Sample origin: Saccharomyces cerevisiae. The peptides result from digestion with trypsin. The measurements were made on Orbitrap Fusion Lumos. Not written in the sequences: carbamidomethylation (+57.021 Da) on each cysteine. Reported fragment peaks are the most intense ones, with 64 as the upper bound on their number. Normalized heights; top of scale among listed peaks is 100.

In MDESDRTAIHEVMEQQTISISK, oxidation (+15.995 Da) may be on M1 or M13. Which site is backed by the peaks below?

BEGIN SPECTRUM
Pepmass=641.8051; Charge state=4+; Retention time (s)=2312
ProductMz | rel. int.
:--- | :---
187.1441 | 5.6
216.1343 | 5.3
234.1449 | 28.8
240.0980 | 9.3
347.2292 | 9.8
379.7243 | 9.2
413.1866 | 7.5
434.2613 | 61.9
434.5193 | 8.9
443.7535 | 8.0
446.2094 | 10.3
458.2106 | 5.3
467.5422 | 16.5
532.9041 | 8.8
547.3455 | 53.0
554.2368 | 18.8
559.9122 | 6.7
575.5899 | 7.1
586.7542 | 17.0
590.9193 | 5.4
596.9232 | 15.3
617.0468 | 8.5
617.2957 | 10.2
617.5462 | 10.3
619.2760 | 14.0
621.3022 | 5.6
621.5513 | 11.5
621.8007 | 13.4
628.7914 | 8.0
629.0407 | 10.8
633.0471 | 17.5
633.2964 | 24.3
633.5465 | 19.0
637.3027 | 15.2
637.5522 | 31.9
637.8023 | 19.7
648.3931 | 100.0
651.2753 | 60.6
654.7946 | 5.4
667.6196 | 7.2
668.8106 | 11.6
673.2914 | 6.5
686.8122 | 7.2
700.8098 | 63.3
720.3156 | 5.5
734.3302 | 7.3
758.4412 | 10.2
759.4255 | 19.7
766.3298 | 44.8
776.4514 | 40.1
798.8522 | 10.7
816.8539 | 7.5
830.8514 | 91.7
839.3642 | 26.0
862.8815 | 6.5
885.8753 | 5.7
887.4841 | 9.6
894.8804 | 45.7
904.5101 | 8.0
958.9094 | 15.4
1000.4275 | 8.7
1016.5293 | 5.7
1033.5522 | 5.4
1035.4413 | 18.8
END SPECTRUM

It is on M1, making the peptide M(+15.99)DESDRTAIHEVMEQQTISISK. A fit to b11²⁺ at 651.2753, b12²⁺ at 700.8098 and b9 at 1035.4413 is obtained with M1 and not with M13.

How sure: secure, 99%
Assigned peaks:
216.1343  y2-H2O
234.1449  y2
347.2292  y3
379.7243  y7-H2O²⁺
434.2613  y4
434.5193  b11³⁺
443.7535  y8-H2O²⁺
467.5422  b12³⁺
547.3455  y5
554.2368  b14³⁺
586.7542  b10²⁺
596.9232  b15³⁺
637.3027  precursor-H2O⁴⁺
637.5522  precursor-NH3⁴⁺
637.8023  precursor-NH3⁴⁺ M+1
648.3931  y6
651.2753  b11²⁺
673.2914  b17³⁺
700.8098  b12²⁺
758.4412  y7-H2O
759.4255  y7-NH3
766.3298  b13²⁺
776.4514  y7
830.8514  b14²⁺
885.8753  b15-H2O²⁺
887.4841  y8-NH3
894.8804  b15²⁺
904.5101  y8
958.9094  b16²⁺
1000.4275  b17-H2O²⁺
1016.5293  y9-NH3
1033.5522  y9
1035.4413  b9